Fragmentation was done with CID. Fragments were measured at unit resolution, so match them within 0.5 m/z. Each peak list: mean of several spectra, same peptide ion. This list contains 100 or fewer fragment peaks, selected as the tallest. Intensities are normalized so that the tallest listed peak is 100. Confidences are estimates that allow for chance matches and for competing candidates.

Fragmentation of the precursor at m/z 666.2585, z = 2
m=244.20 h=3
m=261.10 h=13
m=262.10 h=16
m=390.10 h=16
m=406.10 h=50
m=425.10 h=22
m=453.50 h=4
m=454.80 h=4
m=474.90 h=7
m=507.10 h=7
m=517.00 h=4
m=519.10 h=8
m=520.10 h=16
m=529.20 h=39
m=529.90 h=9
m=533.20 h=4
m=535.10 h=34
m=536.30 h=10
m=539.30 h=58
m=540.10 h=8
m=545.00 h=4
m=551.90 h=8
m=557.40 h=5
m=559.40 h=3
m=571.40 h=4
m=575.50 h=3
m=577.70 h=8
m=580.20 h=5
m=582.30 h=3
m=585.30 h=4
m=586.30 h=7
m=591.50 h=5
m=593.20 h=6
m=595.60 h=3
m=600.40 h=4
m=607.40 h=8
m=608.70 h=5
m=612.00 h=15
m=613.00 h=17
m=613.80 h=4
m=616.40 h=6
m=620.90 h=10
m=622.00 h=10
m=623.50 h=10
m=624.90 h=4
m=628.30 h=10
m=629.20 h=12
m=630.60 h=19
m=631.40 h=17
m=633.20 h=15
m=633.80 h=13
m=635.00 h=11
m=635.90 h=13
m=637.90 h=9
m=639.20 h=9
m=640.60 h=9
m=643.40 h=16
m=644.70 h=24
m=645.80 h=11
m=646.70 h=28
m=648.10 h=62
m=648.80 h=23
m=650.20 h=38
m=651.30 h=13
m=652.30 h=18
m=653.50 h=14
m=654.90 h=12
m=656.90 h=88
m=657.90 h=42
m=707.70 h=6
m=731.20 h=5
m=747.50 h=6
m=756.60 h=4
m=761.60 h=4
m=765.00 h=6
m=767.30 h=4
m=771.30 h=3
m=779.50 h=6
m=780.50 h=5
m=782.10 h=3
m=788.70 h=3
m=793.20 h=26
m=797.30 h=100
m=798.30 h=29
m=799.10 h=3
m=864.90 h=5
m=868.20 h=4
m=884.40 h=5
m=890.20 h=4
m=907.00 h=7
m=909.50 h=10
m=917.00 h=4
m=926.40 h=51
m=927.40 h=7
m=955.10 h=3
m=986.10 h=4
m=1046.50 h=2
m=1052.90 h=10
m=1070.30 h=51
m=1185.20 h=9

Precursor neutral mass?
(m/z − 1.00728) × 2 = 1330.502 Da.

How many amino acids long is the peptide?
A total of 10 residues.

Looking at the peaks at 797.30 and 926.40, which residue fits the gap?
That is a gap of 129.10, so it matches glutamate (E) (residue mass 129.04).

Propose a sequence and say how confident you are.
Q[Gln->pyro-Glu]YMEEENYDK
ID confidence: almost certain

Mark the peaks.
262.10	y2
425.10	y3
539.30	y4
797.30	y6
926.40	y7
529.20	y8++
406.10	b3
535.10	b4
793.20	b6
1070.30	b8
890.20	b7-NH3
507.10	a4
656.90	parent-H2O++
798.30	y6 iso1
927.40	y7 iso1

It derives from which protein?
Mitochondrial import receptor subunit TOM70 (Tomm70, Q75Q39), residues 305 to 314.